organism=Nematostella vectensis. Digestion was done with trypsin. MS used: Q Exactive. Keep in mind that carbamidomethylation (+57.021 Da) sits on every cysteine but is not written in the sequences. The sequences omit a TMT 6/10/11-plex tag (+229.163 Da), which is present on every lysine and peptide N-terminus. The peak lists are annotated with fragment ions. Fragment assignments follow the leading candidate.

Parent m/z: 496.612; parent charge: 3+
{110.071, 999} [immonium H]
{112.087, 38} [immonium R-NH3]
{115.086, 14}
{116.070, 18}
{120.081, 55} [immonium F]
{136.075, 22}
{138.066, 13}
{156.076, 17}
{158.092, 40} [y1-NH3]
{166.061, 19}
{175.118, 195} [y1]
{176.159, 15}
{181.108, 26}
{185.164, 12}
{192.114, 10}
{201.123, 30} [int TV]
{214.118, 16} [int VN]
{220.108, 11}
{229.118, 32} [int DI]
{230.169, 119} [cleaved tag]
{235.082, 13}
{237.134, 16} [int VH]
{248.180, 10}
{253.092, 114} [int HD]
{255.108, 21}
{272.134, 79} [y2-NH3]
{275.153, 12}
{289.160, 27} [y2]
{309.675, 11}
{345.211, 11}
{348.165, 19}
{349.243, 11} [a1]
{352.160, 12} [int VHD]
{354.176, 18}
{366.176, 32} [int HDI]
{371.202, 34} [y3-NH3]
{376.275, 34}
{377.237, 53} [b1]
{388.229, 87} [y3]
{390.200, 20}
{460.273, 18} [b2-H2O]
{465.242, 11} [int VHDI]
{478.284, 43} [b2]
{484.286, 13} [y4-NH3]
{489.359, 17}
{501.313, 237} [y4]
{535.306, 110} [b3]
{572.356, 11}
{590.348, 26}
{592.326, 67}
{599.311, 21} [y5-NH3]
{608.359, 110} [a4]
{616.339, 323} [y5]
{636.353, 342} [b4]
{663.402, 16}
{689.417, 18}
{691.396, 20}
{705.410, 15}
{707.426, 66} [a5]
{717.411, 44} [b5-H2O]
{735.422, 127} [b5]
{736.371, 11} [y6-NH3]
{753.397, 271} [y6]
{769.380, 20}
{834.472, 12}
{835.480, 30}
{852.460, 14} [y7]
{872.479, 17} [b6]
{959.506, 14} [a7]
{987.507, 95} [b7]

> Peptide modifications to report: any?
No, none to report.

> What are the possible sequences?
FTGTVHDIVNR, probability 99%

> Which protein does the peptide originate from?
Cleavage and polyadenylation specificity factor subunit 3 (NEMVEDRAFT_v1g243769, A7S9J6), residues 231 to 241 (not unique: other genes encoding it, 1).

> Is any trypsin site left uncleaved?
No site was missed.

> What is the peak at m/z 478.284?
At m/z 478.284 the ion is b2, which denotes the first 2 residues (FT), charge 1+.